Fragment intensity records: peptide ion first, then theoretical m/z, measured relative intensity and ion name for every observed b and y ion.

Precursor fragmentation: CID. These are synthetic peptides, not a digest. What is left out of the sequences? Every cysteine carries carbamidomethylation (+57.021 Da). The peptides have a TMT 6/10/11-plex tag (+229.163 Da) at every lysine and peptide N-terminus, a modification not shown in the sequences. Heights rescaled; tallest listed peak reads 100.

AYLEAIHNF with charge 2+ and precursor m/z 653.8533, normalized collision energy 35
280.129,6(y2) 301.207,2(b1) 417.188,28(y3)
464.271,3(b2) 514.292,84(b7(2+)) 530.272,4(y4)
571.314,74(b8(2+)) 577.355,4(b3) 601.309,8(y5)
706.397,16(b4) 730.352,1(y6) 777.434,36(b5)
890.518,100(b6) 1006.499,1(y8) 1027.577,10(b7)

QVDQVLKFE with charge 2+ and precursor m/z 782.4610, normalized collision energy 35
358.229,26(b1) 457.297,20(b2) 554.316,5(y7(2+))
572.324,100(b3) 603.850,4(y8(2+)) 635.400,92(b7(2+))
652.387,44(y3) 700.383,30(b4) 708.934,89(b8(2+))
765.471,45(y4) 799.451,23(b5) 864.539,12(y5)
912.535,28(b6) 992.598,71(y6) 1107.625,32(y7)
1206.693,22(y8)

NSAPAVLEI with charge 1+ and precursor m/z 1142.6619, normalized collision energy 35
344.213,5(b1) 431.245,18(b2) 502.282,53(b3)
599.335,4(b4) 641.387,12(y6) 670.372,41(b5)
712.424,2(y7) 769.441,89(b6) 882.525,76(b7)
1011.567,100(b8)

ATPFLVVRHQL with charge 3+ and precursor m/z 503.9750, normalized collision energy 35
260.160,7(y2) 326.698,10(y5(2+)) 376.232,23(y6(2+))
397.219,10(y3) 402.255,20(b2) 432.774,17(y7(2+))
553.320,25(y4) 554.835,8(y9(2+)) 557.353,58(b8(2+))
605.359,3(y10(2+)) 625.882,100(b9(2+)) 646.376,87(b4)
652.389,68(y5) 689.911,25(b10(2+)) 751.457,48(y6)
759.460,58(b5) 858.529,10(b6) 864.541,10(y7)

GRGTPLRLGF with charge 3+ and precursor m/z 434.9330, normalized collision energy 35
166.086,34(y1) 222.150,40(b2(2+)) 223.108,26(y2)
250.661,17(b3(2+)) 287.192,41(b1) 301.185,19(b4(2+))
336.192,9(y3) 349.711,3(b5(2+)) 351.719,100(y6(2+))
402.242,3(y7(2+)) 406.253,34(b6(2+)) 430.753,2(y8(2+))
484.304,14(b7(2+)) 492.293,19(y4) 500.314,10(b3)
540.846,5(b8(2+)) 569.356,10(b9(2+)) 601.362,3(b4)
605.377,31(y5) 702.430,91(y6) 803.477,7(y7)
860.499,12(y8)